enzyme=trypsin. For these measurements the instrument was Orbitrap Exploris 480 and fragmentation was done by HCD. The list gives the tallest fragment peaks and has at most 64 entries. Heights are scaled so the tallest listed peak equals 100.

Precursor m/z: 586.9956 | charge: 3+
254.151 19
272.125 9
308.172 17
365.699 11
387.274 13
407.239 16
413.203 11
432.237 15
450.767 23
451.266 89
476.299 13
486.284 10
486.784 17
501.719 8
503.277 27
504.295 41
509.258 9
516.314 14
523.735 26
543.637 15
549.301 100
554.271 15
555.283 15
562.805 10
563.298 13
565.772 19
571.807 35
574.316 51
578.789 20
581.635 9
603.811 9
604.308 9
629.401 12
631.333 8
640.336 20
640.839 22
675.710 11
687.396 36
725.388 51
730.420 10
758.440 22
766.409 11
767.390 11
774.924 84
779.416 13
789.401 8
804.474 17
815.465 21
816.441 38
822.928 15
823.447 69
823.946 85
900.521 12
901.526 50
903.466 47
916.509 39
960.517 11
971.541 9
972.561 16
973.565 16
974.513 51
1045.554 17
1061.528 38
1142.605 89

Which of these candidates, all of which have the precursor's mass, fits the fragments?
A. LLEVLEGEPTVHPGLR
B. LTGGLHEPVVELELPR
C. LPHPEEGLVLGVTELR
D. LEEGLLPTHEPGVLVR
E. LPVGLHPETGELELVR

Choose E, LPVGLHPETGELELVR. b and y ions matched to peaks: 2 for A, 1 for B, 4 for C, 2 for D and 13 for E.

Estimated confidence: 99%
Fragment assignments:
  254.151 int. PVG
  308.172 int. GLH
  387.274 y3
  407.239 int. VGLH
  504.295 int. PVGLH
  516.314 y4
  549.301 y15³⁺
  562.805 y10-H2O²⁺
  563.298 y10-NH3²⁺
  571.807 y10²⁺
  629.401 y5
  631.333 y11-H2O²⁺
  640.336 y11²⁺
  640.839 y11²⁺ isotope
  725.388 y13²⁺
  758.440 y6
  766.409 y14-NH3²⁺
  774.924 y14²⁺
  815.465 y7
  823.447 y15²⁺
  823.946 y15²⁺ isotope
  916.509 y8
  1045.554 y9
  1142.605 y10